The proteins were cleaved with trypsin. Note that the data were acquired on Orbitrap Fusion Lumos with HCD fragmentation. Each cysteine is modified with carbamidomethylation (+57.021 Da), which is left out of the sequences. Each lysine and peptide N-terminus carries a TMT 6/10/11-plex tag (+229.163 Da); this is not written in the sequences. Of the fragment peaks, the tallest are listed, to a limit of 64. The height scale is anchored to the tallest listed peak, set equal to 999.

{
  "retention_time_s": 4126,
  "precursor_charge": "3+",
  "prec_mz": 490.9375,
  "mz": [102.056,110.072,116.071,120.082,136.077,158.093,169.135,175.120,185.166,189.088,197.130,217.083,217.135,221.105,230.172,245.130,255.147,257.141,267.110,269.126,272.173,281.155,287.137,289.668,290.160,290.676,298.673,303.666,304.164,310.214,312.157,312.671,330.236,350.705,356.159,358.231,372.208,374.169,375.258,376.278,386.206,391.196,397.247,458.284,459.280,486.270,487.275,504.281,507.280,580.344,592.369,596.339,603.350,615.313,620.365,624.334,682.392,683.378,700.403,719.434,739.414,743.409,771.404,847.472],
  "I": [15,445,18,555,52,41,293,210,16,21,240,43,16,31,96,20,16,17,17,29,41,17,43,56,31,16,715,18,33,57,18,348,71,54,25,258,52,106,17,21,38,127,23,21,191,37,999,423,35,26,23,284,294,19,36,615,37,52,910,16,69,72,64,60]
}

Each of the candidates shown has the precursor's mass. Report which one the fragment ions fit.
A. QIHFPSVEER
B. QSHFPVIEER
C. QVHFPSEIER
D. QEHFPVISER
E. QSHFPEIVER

D = QEHFPVISER. Matched b and y ions stand at 3 for A, 3 for B, 3 for C, 14 for D and 3 for E.

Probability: 99%
Interpreted peaks:
* 175.120 = y1
* 304.164 = y2
* 391.196 = y3
* 504.281 = y4
* 603.350 = y5
* 700.403 = y6
* 350.705 = y6^2
* 847.472 = y7
* 358.231 = b1
* 487.275 = b2
* 624.334 = b3
* 312.671 = b3^2
* 771.404 = b4
* 386.206 = b4^2
* 158.093 = y1-17
* 287.137 = y2-17
* 374.169 = y3-17
* 486.270 = y4-18
* 682.392 = y6-18
* 683.378 = y6-17
* 303.666 = b3-18^2
* 330.236 = a1
* 459.280 = a2
* 596.339 = a3
* 743.409 = a4
* 169.135 = internal PV-28
* 189.088 = internal SE-28
* 197.130 = internal PV
* 217.083 = internal SE
* 217.135 = internal FP-28
* 245.130 = internal FP
* 267.110 = internal EH
* 310.214 = internal PVI
* 397.247 = internal PVIS
* 102.056 = imm E
* 110.072 = imm H
* 120.082 = imm F
* 230.172 = intact tag